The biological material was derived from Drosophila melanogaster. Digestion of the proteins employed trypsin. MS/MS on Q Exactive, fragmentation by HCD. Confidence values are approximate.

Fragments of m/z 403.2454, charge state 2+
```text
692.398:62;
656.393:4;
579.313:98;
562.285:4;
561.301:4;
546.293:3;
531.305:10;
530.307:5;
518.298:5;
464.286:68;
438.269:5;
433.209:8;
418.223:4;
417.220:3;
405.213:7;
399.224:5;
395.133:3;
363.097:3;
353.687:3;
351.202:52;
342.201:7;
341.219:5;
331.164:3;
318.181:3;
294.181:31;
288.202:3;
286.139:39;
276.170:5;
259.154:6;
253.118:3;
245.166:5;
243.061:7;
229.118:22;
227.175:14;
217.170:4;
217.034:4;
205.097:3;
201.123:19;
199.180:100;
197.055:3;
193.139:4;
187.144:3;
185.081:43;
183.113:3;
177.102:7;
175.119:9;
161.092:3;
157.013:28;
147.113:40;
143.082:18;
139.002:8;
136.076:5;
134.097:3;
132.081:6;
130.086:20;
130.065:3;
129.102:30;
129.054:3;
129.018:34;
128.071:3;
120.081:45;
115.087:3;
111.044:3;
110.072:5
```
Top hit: LLDLGFK [very high, 99%]
Modifications: none
Elemental formula: C39H64N8O10
Calculated monoisotopic mass: 804.4745 Da
Matched intensity: 71%
Cleavages seen: 6 of 6
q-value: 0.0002
From protein: Probable ATP-dependent RNA helicase DDX55 homolog (CG9630, Q9VHU1)
Protein positions: 178-184
Organism: Drosophila melanogaster
Ions assigned:
- y1, 147.113
- y2, 294.181
- y3, 351.202
- y4, 464.286
- y5, 579.313
- y6, 692.398
- b2, 227.175
- b3, 342.201
- y1-H2O, 129.102
- y1-NH3, 130.086
- y2-H2O, 276.170
- y5-H2O, 561.301
- y5-NH3, 562.285
- a2, 199.180
- int GF-CO, 177.102
- int LD-CO, 201.123
- int GF, 205.097
- int LD, 229.118
- int DLG, 286.139
- int LGF, 318.181
- int LDLG, 399.224
- int DLGF, 433.209
- imm. F, 120.081